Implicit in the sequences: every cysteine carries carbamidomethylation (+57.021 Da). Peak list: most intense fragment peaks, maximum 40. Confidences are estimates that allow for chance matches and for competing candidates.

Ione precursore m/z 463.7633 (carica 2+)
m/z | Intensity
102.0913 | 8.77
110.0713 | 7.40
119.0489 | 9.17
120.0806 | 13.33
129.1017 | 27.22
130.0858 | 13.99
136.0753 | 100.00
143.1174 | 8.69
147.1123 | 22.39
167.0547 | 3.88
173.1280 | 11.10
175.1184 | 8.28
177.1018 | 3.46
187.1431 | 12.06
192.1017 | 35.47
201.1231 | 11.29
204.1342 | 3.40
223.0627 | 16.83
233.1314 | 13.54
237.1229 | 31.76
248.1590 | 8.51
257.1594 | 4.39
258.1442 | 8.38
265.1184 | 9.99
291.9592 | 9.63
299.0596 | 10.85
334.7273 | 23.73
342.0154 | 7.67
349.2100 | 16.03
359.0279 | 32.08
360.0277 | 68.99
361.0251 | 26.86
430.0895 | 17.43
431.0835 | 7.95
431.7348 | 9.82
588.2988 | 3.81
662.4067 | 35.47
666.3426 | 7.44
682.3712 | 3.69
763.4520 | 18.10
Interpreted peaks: imm. Y (136.0753), y6 (662.4067), a2 (237.1229), y1-18 (129.1017), y1 (147.1123), y7 (763.4520), y3 (349.2100), y1-17 (130.0858), b2 (265.1184), y2 (248.1590)
Suggested sequence: YTSILTTK (confident)
Protein: U3 snoRNP protein (nol6, Q54EN2)

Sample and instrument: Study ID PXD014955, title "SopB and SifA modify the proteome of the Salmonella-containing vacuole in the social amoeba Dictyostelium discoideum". Organisms in this study: Dictyostelium discoideum and Salmonella enterica subsp. enterica serovar Typhimurium str. 14028S. Sample conditions: fraction: gel slice 2. The protease here was trypsin. Precursors were fragmented using HCD; instrument: Q Exactive.